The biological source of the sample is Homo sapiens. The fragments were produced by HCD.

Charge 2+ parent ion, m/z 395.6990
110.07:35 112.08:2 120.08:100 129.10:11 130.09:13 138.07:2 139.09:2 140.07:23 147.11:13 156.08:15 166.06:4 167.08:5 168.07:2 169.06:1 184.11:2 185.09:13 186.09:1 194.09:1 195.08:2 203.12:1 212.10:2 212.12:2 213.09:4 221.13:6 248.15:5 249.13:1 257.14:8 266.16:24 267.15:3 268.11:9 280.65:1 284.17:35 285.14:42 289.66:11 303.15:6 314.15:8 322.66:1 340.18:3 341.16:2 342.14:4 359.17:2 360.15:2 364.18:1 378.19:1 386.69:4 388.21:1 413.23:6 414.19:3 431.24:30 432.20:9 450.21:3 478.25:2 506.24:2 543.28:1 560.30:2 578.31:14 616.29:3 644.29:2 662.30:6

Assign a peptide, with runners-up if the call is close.
#1 (-17.03)-QTFFHK (confidence 99%)

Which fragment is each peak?
m/z 110.07: immonium H
m/z 120.08: immonium F
m/z 129.10: y1-H2O
m/z 130.09: y1-NH3
m/z 147.11: y1
m/z 185.09: a2
m/z 195.08: b2-H2O
m/z 213.09: b2
m/z 257.14: int(FH-CO)
m/z 266.16: y2-H2O
m/z 267.15: y2-NH3
m/z 284.17: y2
m/z 285.14: int(FH)
m/z 289.66: y4^2
m/z 340.18: y5^2
m/z 342.14: b3-H2O
m/z 360.15: b3
m/z 386.69: p-H2O^2
m/z 413.23: y3-H2O
m/z 431.24: y3
m/z 432.20: int(FFH)
m/z 560.30: y4-H2O
m/z 578.31: y4
m/z 616.29: a5
m/z 644.29: b5

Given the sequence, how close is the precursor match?
The deviation from the calculated m/z of 395.6978 is +3.1 ppm.

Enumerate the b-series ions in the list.
b2, b3 and b5.

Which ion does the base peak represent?
m/z 120.08, ion immonium F, the immonium ion of phenylalanine.

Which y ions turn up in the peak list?
y1, y2, y3, y4 and y5.